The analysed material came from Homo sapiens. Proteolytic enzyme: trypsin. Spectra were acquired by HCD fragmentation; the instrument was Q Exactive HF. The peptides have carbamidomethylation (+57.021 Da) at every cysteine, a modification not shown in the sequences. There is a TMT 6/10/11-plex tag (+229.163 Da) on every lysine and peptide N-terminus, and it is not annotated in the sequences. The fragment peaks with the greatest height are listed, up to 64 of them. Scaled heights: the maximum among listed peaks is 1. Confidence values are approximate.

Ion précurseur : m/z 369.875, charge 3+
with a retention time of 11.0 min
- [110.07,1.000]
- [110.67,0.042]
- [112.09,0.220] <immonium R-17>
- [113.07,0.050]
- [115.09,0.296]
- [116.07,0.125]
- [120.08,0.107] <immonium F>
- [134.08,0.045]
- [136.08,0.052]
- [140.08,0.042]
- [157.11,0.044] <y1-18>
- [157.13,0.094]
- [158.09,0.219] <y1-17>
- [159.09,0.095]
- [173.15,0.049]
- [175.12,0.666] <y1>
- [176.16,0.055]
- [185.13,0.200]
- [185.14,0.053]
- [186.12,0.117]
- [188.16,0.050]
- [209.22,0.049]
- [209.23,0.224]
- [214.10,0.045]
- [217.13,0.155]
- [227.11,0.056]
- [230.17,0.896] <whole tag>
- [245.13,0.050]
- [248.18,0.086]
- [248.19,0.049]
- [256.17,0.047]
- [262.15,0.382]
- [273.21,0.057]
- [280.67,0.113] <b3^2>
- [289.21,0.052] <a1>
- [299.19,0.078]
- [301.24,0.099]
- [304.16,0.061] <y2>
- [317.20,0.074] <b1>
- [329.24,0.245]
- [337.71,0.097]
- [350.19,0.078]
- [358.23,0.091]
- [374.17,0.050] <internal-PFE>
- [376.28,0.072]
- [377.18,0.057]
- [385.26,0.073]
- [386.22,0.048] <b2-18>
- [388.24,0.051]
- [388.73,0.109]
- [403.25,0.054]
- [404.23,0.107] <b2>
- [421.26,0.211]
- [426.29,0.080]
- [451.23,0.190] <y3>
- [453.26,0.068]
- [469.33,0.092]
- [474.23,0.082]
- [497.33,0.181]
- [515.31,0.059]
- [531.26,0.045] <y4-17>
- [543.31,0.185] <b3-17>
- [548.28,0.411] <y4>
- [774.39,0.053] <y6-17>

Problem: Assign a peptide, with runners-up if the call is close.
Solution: SSRPFER (99%)

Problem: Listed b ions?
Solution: b1, b2 and b3.